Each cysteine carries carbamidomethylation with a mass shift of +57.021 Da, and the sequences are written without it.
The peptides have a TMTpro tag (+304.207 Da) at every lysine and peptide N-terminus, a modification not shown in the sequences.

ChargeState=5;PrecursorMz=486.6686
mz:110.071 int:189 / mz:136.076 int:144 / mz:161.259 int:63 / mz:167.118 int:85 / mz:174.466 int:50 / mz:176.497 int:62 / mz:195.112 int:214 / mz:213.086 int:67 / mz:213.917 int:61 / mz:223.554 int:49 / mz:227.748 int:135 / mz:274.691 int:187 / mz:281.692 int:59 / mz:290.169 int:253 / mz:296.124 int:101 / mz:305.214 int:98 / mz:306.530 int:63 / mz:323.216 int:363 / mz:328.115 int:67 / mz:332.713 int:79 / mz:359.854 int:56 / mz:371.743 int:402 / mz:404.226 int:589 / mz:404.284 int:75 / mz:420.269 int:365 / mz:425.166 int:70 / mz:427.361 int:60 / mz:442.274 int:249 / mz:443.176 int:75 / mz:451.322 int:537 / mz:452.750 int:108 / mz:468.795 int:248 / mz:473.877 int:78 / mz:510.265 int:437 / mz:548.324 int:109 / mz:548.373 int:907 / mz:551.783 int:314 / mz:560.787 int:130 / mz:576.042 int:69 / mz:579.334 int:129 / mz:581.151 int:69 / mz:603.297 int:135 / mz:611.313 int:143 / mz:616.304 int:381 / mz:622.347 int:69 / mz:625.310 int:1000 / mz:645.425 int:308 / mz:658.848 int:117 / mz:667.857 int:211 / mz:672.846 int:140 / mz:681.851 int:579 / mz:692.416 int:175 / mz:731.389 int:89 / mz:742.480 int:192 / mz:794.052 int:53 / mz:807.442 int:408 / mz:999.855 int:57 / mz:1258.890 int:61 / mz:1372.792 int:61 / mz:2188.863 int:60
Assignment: HHLDPDTELMPPPPPK
Estimated probability: 0.99
Modifications: only the fixed ones
Molecular formula: C98[13C]14H175N23[15N]4O30S
Theoretical neutral mass: 2428.3070 Da
Bond coverage: 15 of 15
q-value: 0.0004
Protein: mRNA-capping enzyme (RNGTT, O60942)
Protein's organism: Homo sapiens
Observed mass: 2428.307 Da
Labelled peaks: H immonium = 110.071, int. PP-CO = 167.118, int. PP = 195.112, int. DP = 213.086, y2++ = 274.691, b2++ = 290.169, tag ion = 305.214, y3++ = 323.216, int. DPD = 328.115, y4++ = 371.743, b4++ = 404.226, y5++ = 420.269, b1 = 442.274, int. PDTE = 443.176, y1 = 451.322, b5++ = 452.750, y6++ = 468.795, b6++ = 510.265, y2 = 548.373, b7-H2O++ = 551.783, b7++ = 560.787, b2 = 579.334, b8-H2O++ = 616.304, b8++ = 625.310, y3 = 645.425, b9-H2O++ = 672.846, b9++ = 681.851, b3 = 692.416, y4 = 742.480, b4 = 807.442

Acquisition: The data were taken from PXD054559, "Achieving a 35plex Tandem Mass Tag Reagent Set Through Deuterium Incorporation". organism=Homo sapiens. Recorded for this sample: material: cells. Enzyme: trypsin. Spectra were acquired by HCD fragmentation.